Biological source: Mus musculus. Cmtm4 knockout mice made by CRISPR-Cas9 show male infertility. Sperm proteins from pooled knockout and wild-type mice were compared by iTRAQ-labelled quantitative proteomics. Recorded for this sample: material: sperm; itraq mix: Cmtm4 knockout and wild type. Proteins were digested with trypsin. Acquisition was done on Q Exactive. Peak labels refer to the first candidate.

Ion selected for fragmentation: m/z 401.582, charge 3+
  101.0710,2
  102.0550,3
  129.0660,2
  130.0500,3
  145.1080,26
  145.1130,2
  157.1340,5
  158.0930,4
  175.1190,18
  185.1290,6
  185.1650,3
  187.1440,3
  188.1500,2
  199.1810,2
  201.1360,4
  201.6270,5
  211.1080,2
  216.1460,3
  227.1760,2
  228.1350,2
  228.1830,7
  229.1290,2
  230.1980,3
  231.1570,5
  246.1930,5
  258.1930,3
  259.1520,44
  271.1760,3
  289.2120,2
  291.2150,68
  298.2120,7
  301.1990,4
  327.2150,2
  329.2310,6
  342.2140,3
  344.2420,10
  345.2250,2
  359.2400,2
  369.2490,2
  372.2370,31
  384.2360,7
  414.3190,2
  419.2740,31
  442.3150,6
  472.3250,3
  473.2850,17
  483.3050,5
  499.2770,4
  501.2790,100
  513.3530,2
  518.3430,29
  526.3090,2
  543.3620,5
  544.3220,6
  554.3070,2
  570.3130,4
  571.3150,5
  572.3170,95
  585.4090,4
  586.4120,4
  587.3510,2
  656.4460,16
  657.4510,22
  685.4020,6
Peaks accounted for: 291.2150 is y1; 419.2740 is y2; 518.3430 is y3; 259.1520 is b1; 372.2370 is b2; 501.2790 is b3; 572.3170 is b4; 685.4020 is b5; 201.6270 is y2-NH3++; 554.3070 is b4-H2O; 231.1570 is a1; 344.2420 is a2; 473.2850 is a3; 544.3220 is a4; 157.1340 is int AI-CO; 185.1290 is int AI; 228.1350 is int VQ; 101.0710 is immonium Q; 102.0550 is immonium E; 145.1080 is whole tag
Proposed peptide: [+144.1021]-NLEAIVQK[+144.1021]
Conf.: 0.99
Modifications: an iTRAQ 4-plex tag on the N-terminus and an iTRAQ 4-plex tag on K8
Molecular formula: C48[13C]6H95N13[15N]2O15
Calculated mass: 1201.7274 Da
Share of listed intensity explained: 72%
Backbone bonds with an ion: 7 of 7
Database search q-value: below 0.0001
Protein match: NADP-dependent malic enzyme (Me1, P06801)
Organism: Mus musculus
Order not shown by the fragments: none